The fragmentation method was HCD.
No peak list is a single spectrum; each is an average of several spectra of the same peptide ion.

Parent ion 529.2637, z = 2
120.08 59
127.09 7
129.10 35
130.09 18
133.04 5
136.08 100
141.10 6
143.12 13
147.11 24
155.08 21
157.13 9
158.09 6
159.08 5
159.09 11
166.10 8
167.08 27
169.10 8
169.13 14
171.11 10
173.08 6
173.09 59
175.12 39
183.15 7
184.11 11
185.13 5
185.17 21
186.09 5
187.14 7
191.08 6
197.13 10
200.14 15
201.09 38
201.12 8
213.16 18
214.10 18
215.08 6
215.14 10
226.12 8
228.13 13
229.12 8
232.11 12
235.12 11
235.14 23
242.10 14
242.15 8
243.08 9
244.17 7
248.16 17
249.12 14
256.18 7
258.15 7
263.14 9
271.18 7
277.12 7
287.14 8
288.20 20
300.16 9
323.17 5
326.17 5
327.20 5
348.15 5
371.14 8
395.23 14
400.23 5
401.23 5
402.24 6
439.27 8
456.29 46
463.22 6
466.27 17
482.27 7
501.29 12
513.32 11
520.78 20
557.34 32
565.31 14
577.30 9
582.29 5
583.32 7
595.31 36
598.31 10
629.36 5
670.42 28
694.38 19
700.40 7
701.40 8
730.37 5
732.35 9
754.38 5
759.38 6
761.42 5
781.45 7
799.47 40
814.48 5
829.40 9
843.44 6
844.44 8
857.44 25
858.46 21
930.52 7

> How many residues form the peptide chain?
Residues: 9.

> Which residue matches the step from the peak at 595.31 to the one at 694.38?
They sit 99.07 apart, and that matches valine (V) (residue mass 99.07).

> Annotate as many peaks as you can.
y1 +K	147.11
y2 +T	248.16
y3 +F	395.23
y4 +A	466.27
y5 +E	595.31
y6 +V	694.38
y7 +Y	857.44
b2 +AE	201.09
b4 +YV	463.22
y1-H2O	129.10
y1-NH3	130.09
y5-H2O	577.30
a2	173.09
int VEA	300.16
int EAF	348.15
imm. F	120.08
imm. Y	136.08
y7 isotope	858.46

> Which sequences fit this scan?
AEYVEAFTK [almost certain, 99%]

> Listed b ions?
b2 and b4.

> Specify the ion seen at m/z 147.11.
The annotation at m/z 147.11 is y1, which stands for the last residue (K), charge 1+.

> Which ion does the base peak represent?
m/z 136.08 represents imm. Y, namely the immonium ion of tyrosine.

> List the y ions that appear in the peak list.
y1, y2, y3, y4, y5, y6 and y7.